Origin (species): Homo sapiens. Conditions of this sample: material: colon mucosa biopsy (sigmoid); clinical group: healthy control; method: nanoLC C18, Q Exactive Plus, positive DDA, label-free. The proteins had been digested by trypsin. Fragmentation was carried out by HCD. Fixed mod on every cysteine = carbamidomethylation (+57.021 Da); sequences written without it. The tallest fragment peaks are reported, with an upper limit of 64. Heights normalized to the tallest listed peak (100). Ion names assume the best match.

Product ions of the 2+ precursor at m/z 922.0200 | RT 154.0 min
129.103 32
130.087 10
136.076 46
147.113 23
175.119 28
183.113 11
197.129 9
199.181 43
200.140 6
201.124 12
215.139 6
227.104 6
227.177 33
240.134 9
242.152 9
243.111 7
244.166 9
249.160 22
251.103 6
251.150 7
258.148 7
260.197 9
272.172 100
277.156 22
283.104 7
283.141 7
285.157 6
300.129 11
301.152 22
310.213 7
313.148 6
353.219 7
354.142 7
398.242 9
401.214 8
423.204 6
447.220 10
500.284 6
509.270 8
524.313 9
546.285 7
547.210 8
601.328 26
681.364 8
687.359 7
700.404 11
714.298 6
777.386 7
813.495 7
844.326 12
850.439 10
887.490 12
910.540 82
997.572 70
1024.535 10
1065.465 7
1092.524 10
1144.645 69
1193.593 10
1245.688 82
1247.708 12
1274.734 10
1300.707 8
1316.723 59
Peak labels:
ion	m/z
y1 +R	175.119
y2 +P	272.172
y3 +E	401.214
y4 +V	500.284
y5 +T	601.328
y6 +V	700.404
y7 +I	813.495
y8 +P	910.540
y9 +S	997.572
y10 +F	1144.645
y11 +T	1245.688
y12 +A	1316.723
b2 +LL	227.177
b4 +GN	398.242
b5-NH3	509.270
b7-NH3	681.364
a2	199.181
internal VT-H2O	183.113
internal VT	201.124
internal EP	227.104
internal NQ	243.111
internal QAT-H2O	283.141
internal LGN	285.157
internal GNQ	300.129
internal QAT	301.152
internal PIV	310.213
Possible sequences: {"LLGNQATFSPIVTVEPR via the M+1 peak": "90%"}
Molecular formula: C83H136N22O25
Intensity explained: 64%
Neutral mass: 1842.025 Da (M+1 peak)
Stretches of unproven order: G3-N4